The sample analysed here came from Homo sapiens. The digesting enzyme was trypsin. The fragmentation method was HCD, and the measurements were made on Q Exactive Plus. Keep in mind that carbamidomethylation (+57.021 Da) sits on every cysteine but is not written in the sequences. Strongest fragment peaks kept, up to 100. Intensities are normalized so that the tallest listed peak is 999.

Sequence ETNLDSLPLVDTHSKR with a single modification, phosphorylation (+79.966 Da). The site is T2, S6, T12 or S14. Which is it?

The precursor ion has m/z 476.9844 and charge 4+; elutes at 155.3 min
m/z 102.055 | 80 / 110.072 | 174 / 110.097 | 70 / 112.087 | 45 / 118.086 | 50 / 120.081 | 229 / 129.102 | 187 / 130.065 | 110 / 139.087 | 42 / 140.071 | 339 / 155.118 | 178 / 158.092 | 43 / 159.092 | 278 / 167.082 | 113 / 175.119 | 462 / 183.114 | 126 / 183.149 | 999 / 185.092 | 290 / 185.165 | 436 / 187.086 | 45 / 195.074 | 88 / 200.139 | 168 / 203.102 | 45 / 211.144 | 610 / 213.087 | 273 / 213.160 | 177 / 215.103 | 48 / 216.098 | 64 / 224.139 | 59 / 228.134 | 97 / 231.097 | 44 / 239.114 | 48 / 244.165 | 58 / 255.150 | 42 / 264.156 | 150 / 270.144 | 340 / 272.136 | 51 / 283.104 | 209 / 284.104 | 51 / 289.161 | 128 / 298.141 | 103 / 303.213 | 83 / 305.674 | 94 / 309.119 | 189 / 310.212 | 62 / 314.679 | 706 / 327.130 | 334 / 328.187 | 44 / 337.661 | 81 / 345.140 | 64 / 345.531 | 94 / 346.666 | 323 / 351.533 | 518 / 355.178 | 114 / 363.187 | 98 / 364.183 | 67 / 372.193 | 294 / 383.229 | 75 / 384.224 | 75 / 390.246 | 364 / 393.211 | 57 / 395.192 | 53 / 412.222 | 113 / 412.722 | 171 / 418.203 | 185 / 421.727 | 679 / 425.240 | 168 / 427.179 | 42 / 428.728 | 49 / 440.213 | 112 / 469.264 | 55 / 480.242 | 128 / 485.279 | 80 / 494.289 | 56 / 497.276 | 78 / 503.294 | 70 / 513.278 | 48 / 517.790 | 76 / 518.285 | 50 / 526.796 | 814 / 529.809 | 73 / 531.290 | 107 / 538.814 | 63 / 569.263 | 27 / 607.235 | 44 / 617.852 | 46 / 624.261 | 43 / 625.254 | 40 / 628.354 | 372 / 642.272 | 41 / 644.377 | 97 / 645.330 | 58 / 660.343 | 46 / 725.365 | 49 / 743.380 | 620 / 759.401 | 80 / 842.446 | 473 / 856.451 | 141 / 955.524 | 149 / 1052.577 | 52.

The site is S6, and the peptide is written ETNLDS(ph)LPLVDTHSKR. A modification at S6 accounts for b2 at 231.097 and b3 at 345.140, whereas one at T2 does not. Ion evidence (y5++ at 314.679, y7++ at 421.727 and y9++ at 526.796) fits S6, not T12. The modification must be on S6, not on S14, to fit y5++ at 314.679, y7++ at 421.727 and y9++ at 526.796.

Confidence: 0.98
Labelled peaks: 175.119 is y1, 303.213 is y2, 390.246 is y3, 264.156 is y4++, 628.354 is y5, 314.679 is y5++, 743.380 is y6, 372.193 is y6++, 842.446 is y7, 421.727 is y7++, 955.524 is y8, 1052.577 is y9, 526.796 is y9++, 351.533 is y9+++, 231.097 is b2, 345.140 is b3, 158.092 is y1-NH3, 255.150 is y4-H2O++, 305.674 is y5-H2O++, 725.365 is y6-H2O, 363.187 is y6-H2O++, 412.722 is y7-H2O++, 469.264 is y8-H2O++, 517.790 is y9-H2O++, 518.285 is y9-NH3++, 617.852 is y11-H3PO4++, 213.087 is b2-H2O, 327.130 is b3-H2O, 440.213 is b4-H2O, 642.272 is b6-H3PO4, 102.055 is a1, 203.102 is a2, 183.149 is int. LP-CO, 185.165 is int. LV-CO, 200.139 is int. NL-CO, 211.144 is int. LP, 213.160 is int. LV, 215.103 is int. VD, 216.098 is int. TN, 228.134 is int. NL, 239.114 is int. TH, 310.212 is int. PLV, 328.187 is int. LVD, 425.240 is int. PLVD, 110.072 is imm(H), 112.087 is imm(R-NH3)